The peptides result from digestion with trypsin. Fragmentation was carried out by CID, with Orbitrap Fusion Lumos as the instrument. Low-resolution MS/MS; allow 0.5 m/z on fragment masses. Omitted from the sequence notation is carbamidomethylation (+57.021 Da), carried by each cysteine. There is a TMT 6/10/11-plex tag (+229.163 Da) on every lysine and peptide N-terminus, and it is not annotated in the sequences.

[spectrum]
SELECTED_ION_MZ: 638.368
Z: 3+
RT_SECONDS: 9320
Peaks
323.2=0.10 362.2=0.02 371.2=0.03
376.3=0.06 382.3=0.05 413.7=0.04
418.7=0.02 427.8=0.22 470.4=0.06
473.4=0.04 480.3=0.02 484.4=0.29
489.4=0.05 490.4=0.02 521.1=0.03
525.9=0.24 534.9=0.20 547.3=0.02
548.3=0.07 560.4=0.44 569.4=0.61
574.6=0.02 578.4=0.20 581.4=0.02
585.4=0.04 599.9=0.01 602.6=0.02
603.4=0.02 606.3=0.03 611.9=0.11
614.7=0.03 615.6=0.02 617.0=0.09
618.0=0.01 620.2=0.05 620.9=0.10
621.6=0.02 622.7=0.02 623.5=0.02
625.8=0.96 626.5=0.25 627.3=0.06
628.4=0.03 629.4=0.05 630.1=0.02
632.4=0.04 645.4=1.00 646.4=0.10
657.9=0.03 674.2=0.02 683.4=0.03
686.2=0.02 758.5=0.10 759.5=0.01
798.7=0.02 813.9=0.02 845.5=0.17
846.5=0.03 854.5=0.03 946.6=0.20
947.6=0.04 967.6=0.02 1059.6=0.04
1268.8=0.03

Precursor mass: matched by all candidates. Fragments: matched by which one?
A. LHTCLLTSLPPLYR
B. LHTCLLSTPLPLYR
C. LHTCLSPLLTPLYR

A fits best.

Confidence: 99%
Marked peaks:
  645.4 y5
  625.8 b9-H2O(2+)
  569.4 b8-H2O(2+)
  484.4 b6(2+)
  525.9 b7-H2O(2+)
  427.8 b5(2+)
  534.9 b7(2+)
  946.6 y8
  845.5 y7
  646.4 y5+i
  758.5 y6
  323.2 y5(2+)
  548.3 y4
  1059.6 y9
  947.6 y8+i
  1268.8 b9
  371.2 b4(2+)
  657.9 y11-H2O(2+)
  854.5 b5
  683.4 b10(2+)
  846.5 y7+i
  480.3 b2
  967.6 b6
  581.4 b3
  759.5 y6+i